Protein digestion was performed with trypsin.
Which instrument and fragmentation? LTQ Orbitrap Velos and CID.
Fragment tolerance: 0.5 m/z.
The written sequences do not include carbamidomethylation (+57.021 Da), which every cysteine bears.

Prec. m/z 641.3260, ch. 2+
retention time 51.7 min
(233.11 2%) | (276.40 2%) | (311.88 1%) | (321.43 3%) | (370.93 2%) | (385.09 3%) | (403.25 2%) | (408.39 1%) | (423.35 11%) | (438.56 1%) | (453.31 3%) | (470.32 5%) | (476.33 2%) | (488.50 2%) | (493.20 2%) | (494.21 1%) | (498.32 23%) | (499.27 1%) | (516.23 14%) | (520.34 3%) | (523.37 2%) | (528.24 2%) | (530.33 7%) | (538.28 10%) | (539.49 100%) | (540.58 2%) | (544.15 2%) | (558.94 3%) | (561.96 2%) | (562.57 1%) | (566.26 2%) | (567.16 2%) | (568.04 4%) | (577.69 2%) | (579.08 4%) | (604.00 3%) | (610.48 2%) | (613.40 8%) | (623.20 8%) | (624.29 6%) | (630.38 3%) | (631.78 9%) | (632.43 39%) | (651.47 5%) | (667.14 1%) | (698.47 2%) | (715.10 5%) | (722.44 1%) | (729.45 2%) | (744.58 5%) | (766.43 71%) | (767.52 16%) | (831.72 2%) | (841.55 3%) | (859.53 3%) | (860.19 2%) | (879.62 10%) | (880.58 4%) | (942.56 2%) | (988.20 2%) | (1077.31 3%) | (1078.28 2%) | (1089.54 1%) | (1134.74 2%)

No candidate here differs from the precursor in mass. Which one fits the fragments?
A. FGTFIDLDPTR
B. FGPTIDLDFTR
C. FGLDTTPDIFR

Answer: B
Matched b and y ions by option: 8 for A, 15 for B and 4 for C.

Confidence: firm, 99%
Ions assigned:
ion	m/z
y_3	423.35
b_5-H2O	498.32
b_5-H2O iso1	499.27
b_5	516.23
y_4-H2O	520.34
y_4	538.28
y_9²⁺	539.49
y_10²⁺	568.04
b_6-H2O	613.40
p-H2O²⁺	632.43
y_5	651.47
b_7	744.58
y_6	766.43
y_6 iso1	767.52
b_8-H2O	841.55
b_8	859.53
y_7	879.62
y_7 iso1	880.58